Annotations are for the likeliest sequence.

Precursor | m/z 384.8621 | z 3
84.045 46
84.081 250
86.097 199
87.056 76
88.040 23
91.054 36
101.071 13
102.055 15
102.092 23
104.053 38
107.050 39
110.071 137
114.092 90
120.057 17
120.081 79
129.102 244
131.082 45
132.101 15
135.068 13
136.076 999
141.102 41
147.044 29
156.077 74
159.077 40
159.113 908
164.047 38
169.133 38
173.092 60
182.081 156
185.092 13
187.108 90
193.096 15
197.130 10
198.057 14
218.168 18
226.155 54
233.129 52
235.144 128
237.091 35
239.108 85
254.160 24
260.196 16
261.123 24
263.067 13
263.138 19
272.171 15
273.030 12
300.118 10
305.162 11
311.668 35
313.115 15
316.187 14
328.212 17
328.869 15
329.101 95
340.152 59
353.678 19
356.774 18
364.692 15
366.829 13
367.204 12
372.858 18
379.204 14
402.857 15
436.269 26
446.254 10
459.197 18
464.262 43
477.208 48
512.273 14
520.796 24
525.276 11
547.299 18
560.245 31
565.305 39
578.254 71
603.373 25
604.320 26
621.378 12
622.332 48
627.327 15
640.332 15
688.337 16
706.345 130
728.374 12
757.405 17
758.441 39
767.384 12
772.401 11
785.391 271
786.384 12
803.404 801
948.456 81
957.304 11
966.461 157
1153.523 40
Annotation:
m/z 84.081: Imm-K-NH3
m/z 110.071: Imm-H
m/z 131.082: int(TG-CO)
m/z 136.076: Imm-Y
m/z 159.077: int(TG)
m/z 159.113: a2
m/z 182.081: y1
m/z 187.108: b2
m/z 226.155: int(PK)
m/z 233.129: int(YP-CO)
m/z 235.144: int(VY-CO)
m/z 239.108: y4 2+
m/z 261.123: int(YP)
m/z 263.138: int(VY)
m/z 340.152: y3
m/z 353.678: y6 2+
m/z 459.197: y4-H2O
m/z 464.262: int(PKTH)
m/z 477.208: y4
m/z 560.245: y5-H2O
m/z 565.305: int(PKTHT)
m/z 578.254: y5
m/z 622.332: int(PKTHTG)
m/z 688.337: y6-H2O
m/z 706.345: y6
m/z 785.391: y7-H2O
m/z 786.384: y7-NH3
m/z 803.404: y7
m/z 948.456: y8-H2O
m/z 966.461: y8
Best candidate: SVYPKTHTGY [firm]
Modifications: none | Molecular formula: C53H77N13O16 | Calculated mass: 1151.5611 Da | Precursor mass error: +2.9 ppm | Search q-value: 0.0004 | Protein: Zinc finger protein 473 (ZNF473, Q8WTR7) | Residues: 253-262 | Taxon: Homo sapiens | Measured neutral mass: 1151.564 Da | Order not fixed by the main ion series: S1-V2, T8-G9

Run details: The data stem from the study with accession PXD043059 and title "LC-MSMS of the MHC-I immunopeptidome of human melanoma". Sample organism: Homo sapiens. Recorded for this sample: extract: MHC class I immunoprecipitated peptides. Protease digestion: not performed. Instrument for these spectra: orbitrap.